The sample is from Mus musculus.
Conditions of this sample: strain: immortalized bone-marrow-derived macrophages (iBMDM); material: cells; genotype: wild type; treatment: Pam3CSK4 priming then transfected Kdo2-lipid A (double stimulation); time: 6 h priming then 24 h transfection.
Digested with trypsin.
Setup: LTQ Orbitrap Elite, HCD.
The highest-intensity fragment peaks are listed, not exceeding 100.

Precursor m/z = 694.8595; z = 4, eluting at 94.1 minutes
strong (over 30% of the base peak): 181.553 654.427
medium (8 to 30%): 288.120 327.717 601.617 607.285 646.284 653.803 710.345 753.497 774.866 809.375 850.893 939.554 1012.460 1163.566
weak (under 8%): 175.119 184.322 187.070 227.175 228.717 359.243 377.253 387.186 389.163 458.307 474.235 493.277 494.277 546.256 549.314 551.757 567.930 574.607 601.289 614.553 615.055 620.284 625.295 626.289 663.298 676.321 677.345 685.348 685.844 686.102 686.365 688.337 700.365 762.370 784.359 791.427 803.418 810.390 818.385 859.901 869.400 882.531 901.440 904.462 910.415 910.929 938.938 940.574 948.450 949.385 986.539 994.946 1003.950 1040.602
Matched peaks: y1 = 175.12; int(GE) = 187.07; int(TGE) = 288.12; y6^2 = 327.72; y3 = 359.24; y7^2 = 377.25; int(GLES) = 387.19; int(TTGE) = 389.16; y4 = 458.31; b9^2 = 551.76; b10^2 = 625.30; b11^2 = 653.80; y6 = 654.43; b12^2 = 710.35; y7 = 753.50; b13^2 = 774.87; b14-18^2 = 809.38; b14^2 = 818.39; b15-18^2 = 859.90; y8 = 882.53; b16-18^2 = 910.42; b16-17^2 = 910.93; b17-18^2 = 938.94; y9 = 939.55; b18-17^2 = 1003.95; b18^2 = 1012.46; y10 = 1040.60; y22-17^2 = 1163.57
Proposed peptide: [Carbamidomethyl]-KTFSHELSDFGLESTTGEVPVVAIR, doubtful, 30%; alternatively K[Carbamidomethyl]TFSHELSDFGLESTTGEVPVVAIR, doubtful, 15%; alternatively KTFSH[Carbamidomethyl]ELSDFGLESTTGEVPVVAIR, doubtful, 15%; alternatively KTFSHE[Carbamidomethyl]LSDFGLESTTGEVPVVAIR, doubtful, 5%
Too few site-determining ions to place the modification firmly.
Neutral mass: 2775.409 Da